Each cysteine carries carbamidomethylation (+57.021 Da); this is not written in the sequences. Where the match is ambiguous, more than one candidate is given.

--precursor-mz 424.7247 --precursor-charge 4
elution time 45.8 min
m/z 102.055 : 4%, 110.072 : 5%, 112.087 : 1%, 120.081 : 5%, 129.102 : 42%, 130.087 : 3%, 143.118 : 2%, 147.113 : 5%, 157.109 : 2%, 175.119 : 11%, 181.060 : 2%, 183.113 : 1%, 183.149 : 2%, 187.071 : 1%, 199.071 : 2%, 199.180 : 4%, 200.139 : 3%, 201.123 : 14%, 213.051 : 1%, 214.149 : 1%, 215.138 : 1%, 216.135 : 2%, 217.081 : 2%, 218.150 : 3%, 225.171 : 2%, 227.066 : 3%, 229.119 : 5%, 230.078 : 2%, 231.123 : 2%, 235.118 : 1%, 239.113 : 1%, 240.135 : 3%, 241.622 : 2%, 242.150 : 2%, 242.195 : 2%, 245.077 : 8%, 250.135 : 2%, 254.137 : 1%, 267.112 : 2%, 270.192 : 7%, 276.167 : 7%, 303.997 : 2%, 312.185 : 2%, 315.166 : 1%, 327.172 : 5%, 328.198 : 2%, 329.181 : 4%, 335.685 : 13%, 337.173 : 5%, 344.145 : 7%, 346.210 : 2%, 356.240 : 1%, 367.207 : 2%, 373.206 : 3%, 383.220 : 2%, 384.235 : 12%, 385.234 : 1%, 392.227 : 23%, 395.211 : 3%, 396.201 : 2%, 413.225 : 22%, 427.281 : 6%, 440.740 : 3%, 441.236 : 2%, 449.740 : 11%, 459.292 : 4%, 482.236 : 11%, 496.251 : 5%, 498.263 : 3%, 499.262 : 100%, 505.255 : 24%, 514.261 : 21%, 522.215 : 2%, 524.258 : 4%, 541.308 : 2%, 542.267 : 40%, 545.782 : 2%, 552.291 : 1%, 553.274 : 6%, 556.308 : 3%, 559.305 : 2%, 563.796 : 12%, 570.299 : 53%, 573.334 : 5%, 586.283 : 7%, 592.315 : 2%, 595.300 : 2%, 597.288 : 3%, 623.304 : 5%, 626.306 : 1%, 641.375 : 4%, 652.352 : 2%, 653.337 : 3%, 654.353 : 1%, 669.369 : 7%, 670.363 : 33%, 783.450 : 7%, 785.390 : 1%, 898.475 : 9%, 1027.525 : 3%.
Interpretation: RINDAVEDIKEHTR, 0.99
Modified residues: none; Formula: C70H118N24O25; Calculated mass: 1694.8700 Da; Explained intensity: 75%; Bond coverage: 12 of 13; Measured neutral mass: 1694.870 Da
Peaks accounted for:
mz,ion
102.055,immonium E
110.072,immonium H
112.087,immonium R-NH3
157.109,y(1)-H2O
175.119,y(1)
187.071,int DA
201.123,int VE-CO
217.081,int ED-CO
227.066,int ED-H2O
229.119,int VE
230.078,int ND
239.113,int HT
241.622,b(4)-NH3^2+
242.195,a(2)
245.077,int ED
250.135,b(4)^2+
270.192,b(2)
276.167,y(2)
327.172,y(5)-NH3^2+
335.685,y(5)^2+
344.145,int VED
356.240,a(3)
367.207,b(3)-NH3
383.220,y(6)-H2O^2+
384.235,b(3)
392.227,y(6)^2+
395.211,y(3)-H2O
396.201,y(3)-NH3
413.225,y(3)
440.740,y(7)-H2O^2+
449.740,y(7)^2+
482.236,b(4)-NH3
496.251,int KEHT
499.262,b(4)
505.255,b(9)-NH3^2+
514.261,y(8)^2+
524.258,y(4)-H2O
542.267,y(4)
552.291,b(5)-H2O
553.274,b(5)-NH3
563.796,y(9)^2+
570.299,b(5)
641.375,a(6)
653.337,y(5)-NH3
669.369,b(6)
670.363,y(5)
783.450,y(6)
898.475,y(7)
1027.525,y(8)

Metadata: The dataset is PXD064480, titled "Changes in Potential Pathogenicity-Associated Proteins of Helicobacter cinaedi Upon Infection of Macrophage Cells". Origin (species): Helicobacter cinaedi CCUG 18818 = ATCC BAA-847. Sample details: strain: ATCC BAA-847. Digestion: trypsin. The peptides were measured on Q Exactive HF.